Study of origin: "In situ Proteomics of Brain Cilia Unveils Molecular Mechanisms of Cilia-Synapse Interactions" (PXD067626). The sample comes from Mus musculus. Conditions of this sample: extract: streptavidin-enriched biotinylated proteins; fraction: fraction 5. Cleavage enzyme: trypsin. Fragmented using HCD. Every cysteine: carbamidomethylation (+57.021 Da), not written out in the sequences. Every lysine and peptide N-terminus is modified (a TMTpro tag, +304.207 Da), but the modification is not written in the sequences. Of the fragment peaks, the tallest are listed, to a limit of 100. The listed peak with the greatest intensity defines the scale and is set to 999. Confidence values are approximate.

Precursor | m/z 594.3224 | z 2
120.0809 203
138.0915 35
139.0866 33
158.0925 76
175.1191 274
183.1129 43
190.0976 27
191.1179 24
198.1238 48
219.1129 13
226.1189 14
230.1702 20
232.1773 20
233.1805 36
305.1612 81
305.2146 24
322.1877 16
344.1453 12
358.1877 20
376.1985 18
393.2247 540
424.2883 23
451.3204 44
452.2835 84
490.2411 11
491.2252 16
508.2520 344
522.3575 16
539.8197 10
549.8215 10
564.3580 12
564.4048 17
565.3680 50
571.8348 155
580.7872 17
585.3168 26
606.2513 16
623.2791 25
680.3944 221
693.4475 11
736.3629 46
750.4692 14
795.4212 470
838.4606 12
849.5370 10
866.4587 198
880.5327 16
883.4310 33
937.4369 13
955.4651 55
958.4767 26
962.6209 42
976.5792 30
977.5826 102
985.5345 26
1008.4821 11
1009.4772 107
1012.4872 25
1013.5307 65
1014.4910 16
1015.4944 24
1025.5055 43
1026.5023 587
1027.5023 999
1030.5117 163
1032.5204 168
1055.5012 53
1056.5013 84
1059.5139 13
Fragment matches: y1 (175.1191) | y2 (322.1877) | y3 (393.2247) | y4 (508.2520) | y5 (623.2791) | y6 (736.3629) | b1 (452.2835) | b2 (565.3680) | b3 (680.3944) | b4 (795.4212) | b5 (866.4587) | b6 (1013.5307) | y1-NH3 (158.0925) | y2-NH3 (305.1612) | y3-NH3 (376.1985) | y4-H2O (490.2411) | y4-NH3 (491.2252) | y5-NH3 (606.2513) | a1 (424.2883) | a5 (838.4606) | a6 (985.5345) | p-H2O++ (585.3168) | int. AF-CO (191.1179) | int. AF (219.1129) | int. LDD (344.1453) | imm F (120.0809) | tag ion (305.2146)
Sequence: FLDDAFR
Assignment confidence: 0.99
Also possible: nothing close
Theoretical neutral mass: 1186.6307 Da; Precursor error: -0.4 ppm; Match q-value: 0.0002; Order taken from the database: none